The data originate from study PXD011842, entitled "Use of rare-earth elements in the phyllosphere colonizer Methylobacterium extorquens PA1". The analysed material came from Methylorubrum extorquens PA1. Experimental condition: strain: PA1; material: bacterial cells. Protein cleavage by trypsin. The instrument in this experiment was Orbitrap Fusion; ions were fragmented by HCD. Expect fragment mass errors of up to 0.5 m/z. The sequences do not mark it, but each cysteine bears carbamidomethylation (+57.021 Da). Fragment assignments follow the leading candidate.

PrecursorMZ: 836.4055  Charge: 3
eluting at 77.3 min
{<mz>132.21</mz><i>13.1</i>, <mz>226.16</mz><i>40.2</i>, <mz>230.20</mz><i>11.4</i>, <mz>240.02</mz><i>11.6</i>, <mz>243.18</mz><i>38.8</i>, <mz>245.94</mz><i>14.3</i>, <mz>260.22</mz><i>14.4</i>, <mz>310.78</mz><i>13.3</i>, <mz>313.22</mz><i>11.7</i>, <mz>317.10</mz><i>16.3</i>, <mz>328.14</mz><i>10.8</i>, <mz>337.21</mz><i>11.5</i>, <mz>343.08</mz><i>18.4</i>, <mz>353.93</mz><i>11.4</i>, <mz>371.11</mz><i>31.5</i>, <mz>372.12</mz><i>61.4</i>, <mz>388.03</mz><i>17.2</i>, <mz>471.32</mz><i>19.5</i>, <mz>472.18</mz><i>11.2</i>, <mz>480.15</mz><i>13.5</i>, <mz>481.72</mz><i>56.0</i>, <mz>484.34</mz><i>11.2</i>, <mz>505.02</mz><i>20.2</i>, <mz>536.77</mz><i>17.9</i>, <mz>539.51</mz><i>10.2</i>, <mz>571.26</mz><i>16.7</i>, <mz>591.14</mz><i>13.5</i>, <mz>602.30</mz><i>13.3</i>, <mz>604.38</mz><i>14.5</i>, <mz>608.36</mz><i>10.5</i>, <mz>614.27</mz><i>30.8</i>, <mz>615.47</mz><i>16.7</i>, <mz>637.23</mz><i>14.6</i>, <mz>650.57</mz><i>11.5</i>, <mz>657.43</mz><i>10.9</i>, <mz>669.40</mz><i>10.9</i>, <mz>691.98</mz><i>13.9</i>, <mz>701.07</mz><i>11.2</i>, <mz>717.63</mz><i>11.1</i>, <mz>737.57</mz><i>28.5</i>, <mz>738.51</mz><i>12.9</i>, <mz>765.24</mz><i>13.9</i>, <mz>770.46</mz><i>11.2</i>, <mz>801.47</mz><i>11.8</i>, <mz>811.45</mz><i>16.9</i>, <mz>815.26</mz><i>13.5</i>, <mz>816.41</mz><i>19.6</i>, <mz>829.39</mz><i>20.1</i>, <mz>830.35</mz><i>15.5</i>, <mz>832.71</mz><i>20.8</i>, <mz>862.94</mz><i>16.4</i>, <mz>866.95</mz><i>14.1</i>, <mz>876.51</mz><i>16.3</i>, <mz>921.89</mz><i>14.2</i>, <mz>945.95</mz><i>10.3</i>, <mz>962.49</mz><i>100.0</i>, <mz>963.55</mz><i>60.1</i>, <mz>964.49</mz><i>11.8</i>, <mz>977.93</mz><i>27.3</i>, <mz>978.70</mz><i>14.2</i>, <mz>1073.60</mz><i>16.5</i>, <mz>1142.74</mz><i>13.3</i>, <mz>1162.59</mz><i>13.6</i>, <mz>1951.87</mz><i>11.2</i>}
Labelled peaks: 260.22 (y2 +IK) | 388.03 (y3 +Q) | 650.57 (y5 +FD) | 737.57 (y6 +S) | 962.49 (y8 +PQ) | 481.72 (y8^2) | 243.18 (b2 +NQ) | 372.12 (b3 +E) | 471.32 (b4 +V) | 602.30 (b5 +M) | 829.39 (b7 +NL) | 371.11 (y3-17) | 226.16 (b2-17) | 811.45 (b7-18) | 801.47 (a7) | 1073.60 (y9-17 or b9-17) | 738.51 (y6+i) | 963.55 (y8+i)
Interpretation: NQEVMNLFNQQAQPQSFDQIK
P(correct): 99%
Modifications: none
Formula: C108H167N31O36S
Matched intensity: 46%
From protein: DNA-directed RNA polymerase subunit beta' (rpoC, A9W8N9)
Location: 2-22
Species: Methylorubrum extorquens
Neutral mass: 2506.195 Da
Residues the ladder does not order: N1-Q2, N6-L7, F8-Q13, P14-Q15, F17-D18, I20-K21